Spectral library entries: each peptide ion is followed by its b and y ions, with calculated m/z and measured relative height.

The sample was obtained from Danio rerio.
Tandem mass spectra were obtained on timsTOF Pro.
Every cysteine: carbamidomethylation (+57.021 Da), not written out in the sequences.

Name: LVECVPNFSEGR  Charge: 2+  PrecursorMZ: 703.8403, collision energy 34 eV
213.160	17	b2
232.140	14	y2
342.202	19	b3
361.183	7	y3
448.215	10	y4
502.233	37	b4
595.283	19	y5
601.301	20	b5
709.326	3	y6
806.379	100	y7
812.397	8	b7
905.448	21	y8
959.466	11	b8
1065.478	22	y9
1194.521	11	y10

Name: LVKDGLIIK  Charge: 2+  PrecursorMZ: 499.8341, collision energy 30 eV
260.197	50	y2
341.255	36	b3
373.281	42	y3
456.282	29	b4
486.365	19	y4
513.303	30	b5
543.386	100	y5
626.387	42	b6
658.413	67	y6
739.471	61	b7
786.508	100	y7
885.577	26	y8

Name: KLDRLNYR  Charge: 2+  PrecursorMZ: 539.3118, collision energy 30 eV
338.182	43	y2
357.213	49	b3
452.225	8	y3
513.314	100	b4
565.309	94	y4
626.398	18	b5
721.410	15	y5
740.441	20	b6
836.437	32	y6
903.505	18	b7
949.521	30	y7

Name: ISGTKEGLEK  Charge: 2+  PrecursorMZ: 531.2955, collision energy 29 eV
201.123	83	b2
258.145	17	b3
446.261	64	y4
487.287	38	b5
575.304	35	y5
673.352	53	b7
703.398	79	y6
786.436	58	b8
804.446	36	y7
861.468	100	y8
915.478	50	b9
948.500	42	y9

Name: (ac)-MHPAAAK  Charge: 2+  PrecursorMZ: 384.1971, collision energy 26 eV
289.187	83	y3
311.117	74	b2
360.224	55	y4
457.277	84	y5
479.207	100	b4
550.244	57	b5

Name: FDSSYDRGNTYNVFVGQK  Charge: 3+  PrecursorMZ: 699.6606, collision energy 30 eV
263.103	91	b2
332.193	41	y3
350.135	34	b3
431.261	52	y4
437.167	29	b4
528.280	100	y9 2+
572.239	63	b10 2+
578.330	46	y5
600.230	35	b5
691.862	62	y12 2+
749.376	24	y13 2+
791.441	22	y7
830.908	41	y14 2+
871.358	36	b7
874.424	56	y15 2+
911.905	78	b16 2+
917.940	45	y16 2+
954.504	12	y8
1042.422	61	b9
1143.470	23	b10

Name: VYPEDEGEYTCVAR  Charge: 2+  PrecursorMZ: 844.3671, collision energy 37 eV
246.156	100	y2
263.139	73	b2
345.224	21	y3
489.234	46	b4
505.255	23	y4
733.304	38	b6
769.366	17	y6
955.430	19	y8
1199.500	19	y10
1328.542	35	y11
1425.595	17	y12